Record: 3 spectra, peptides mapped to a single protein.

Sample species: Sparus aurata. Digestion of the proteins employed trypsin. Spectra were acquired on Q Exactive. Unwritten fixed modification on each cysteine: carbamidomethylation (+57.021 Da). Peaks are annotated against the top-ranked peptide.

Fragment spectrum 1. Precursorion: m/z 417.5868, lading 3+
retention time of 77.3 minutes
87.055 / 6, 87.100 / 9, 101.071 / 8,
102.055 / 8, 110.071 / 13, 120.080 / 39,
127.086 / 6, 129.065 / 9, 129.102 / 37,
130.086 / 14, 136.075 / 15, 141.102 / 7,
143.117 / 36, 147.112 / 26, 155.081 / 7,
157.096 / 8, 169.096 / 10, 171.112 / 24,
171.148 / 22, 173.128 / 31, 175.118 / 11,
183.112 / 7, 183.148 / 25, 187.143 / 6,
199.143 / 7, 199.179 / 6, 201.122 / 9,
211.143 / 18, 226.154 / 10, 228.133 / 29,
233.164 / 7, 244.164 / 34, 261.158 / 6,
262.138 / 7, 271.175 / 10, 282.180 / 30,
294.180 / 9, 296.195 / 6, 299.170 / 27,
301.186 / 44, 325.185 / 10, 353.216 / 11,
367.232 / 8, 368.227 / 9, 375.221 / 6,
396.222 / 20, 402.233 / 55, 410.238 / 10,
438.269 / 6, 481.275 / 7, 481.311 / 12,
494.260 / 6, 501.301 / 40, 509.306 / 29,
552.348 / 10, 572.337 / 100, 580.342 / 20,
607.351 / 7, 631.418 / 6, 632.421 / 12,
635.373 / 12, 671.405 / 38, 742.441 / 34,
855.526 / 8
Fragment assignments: 147.112 y1 +K, 244.164 y2 +P, 301.186 y3 +G, 402.233 y4 +T, 501.301 y5 +V, 572.337 y6 +A, 671.405 y7 +V, 742.441 y8 +A, 855.526 y9 +L, 129.065 b2 +AG, 228.133 b3 +V, 299.170 b4 +A, 396.222 b5 +P, 509.306 b6 +L, 580.342 b7 +A, 129.102 y1-H2O, 130.086 y1-NH3, 226.154 y2-H2O, 101.071 a2, 271.175 a4, 368.227 a5, 481.311 a6, 552.348 a7, 127.086 int GP-CO, 141.102 int AP-CO, 143.117 int VA-CO, 155.081 int GP, 157.096 int GV, 169.096 int AP, 171.112 int VA, 173.128 int VT-CO, 183.112 int VT-H2O, 183.148 int PL-CO, 201.122 int VT, 211.143 int PL, 282.180 int APL, 325.185 int GVAP, 353.216 int APLA
Peptide call: AGVAPLAVAVTGPK
Reliability: 0.99
Competing matches: none in contention

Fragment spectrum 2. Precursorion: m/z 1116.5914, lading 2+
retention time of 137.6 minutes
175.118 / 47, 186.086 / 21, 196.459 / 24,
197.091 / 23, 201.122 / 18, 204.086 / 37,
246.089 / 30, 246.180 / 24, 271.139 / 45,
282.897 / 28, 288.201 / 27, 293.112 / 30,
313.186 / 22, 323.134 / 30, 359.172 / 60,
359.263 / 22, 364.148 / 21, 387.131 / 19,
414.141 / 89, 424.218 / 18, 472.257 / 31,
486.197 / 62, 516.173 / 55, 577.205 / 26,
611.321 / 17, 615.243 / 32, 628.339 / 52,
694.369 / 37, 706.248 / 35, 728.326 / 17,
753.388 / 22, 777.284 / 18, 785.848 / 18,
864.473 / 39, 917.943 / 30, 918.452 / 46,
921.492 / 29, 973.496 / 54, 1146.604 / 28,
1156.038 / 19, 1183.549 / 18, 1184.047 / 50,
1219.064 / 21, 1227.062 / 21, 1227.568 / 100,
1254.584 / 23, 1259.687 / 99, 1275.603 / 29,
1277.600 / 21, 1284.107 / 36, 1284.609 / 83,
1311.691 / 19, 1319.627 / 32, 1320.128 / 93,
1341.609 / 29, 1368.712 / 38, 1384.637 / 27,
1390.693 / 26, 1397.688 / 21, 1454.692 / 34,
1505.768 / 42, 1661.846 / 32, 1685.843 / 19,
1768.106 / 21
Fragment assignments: 246.180 y2 +VK, 359.263 y3 +L, 973.496 y8, 1311.691 y11 +PQI, 1368.712 y12 +G, 1505.768 y13 +H, 753.388 y13^2, 1661.846 y15 +GV, 246.089 b2 +NM, 359.172 b3 +L, 472.257 b4 +L, 628.339 b6 +VG, 864.473 b8 +VH, 921.492 b9 +G, 1146.604 b11 +PQ, 1259.687 b12 +I, 611.321 b6-NH3, 387.131 int PCE, 516.173 int PCEE, 615.243 int PCEEV, 728.326 int PCEEVL
Peptide call: NMLLVGVHGPQIPCEEVLVK
Reliability: 0.90
Competing matches: none in contention

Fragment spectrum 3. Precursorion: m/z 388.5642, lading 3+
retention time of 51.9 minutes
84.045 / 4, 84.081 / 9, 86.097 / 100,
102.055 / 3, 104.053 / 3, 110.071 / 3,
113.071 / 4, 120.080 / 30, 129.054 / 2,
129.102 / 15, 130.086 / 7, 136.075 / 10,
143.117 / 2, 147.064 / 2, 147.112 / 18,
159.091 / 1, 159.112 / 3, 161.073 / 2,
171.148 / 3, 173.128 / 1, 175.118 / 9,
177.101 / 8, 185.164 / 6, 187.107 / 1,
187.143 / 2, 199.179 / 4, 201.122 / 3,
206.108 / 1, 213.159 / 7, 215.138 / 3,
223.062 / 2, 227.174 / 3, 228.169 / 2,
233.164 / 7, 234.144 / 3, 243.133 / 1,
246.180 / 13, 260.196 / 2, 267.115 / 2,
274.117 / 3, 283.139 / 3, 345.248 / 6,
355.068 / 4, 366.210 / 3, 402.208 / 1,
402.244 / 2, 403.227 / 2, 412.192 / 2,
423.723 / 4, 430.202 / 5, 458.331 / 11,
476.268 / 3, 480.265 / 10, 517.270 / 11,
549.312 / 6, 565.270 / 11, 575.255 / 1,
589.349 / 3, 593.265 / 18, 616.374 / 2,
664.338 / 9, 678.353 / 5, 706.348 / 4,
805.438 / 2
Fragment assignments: 147.112 y1 +K, 246.180 y2 +V, 345.248 y3 +V, 173.128 y3^2, 458.331 y4 +L, 430.202 b4, 593.265 b5 +Y, 706.348 b6 +I, 129.102 y1-H2O, 130.086 y1-NH3, 228.169 y2-H2O, 412.192 b4-H2O, 575.255 b5-H2O, 102.055 a1, 402.208 a4, 565.270 a5, 678.353 a6, 185.164 int LV-CO, 199.179 int IL-CO, 213.159 int LV, 227.174 int IL, 84.045 imm(E-H2O), 84.081 imm(K-NH3), 86.097 imm(L/I), 136.075 imm(Y)
Peptide call: ERGSYILVVK
Reliability: 0.99
Competing matches: none in contention

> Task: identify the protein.
Filamin B (FLNB, A0A671XTP3).